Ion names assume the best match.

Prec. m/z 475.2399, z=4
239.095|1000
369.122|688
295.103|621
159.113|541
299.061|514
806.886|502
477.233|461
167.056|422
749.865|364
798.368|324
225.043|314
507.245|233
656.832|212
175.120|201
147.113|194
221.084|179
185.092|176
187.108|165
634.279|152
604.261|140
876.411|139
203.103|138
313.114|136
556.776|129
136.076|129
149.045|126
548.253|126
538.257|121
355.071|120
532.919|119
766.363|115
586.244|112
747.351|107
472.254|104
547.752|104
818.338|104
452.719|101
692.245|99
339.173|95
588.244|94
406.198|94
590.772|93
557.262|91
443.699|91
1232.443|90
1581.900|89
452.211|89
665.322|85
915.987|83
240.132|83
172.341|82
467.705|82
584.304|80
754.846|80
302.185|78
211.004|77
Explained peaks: 175.120 = y1 +R; 556.776 = y8^2; 656.832 = y10^2 +TV; 749.865 = y12^2 +GE; 806.886 = y13^2 +N; 538.257 = y13^3; 187.108 = b2 +VS; 798.368 = y13-NH3^2; 159.113 = a2
Candidates, best first:
1. VSVNGETVHREEEKER (confidence 90%)
Formula: C77H128N26O30
Calculated mass: 1896.9290 Da
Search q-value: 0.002
Protein match: LIM and calponin homology domains-containing protein 1 (LIMCH1, Q9UPQ0)
Protein positions: 560-575
Taxon: Homo sapiens
Neutral mass: 1896.930 Da
Order taken from the database: V1-S2, G5-E6, T7-V8, H9-E15

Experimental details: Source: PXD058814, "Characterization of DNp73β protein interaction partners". organism=Homo sapiens. Experimental condition: strain: Saos-2; material: cells; extract: co-immunoprecipitate. The protease here was trypsin. Fragmentation: HCD; instrument: Q Exactive HF.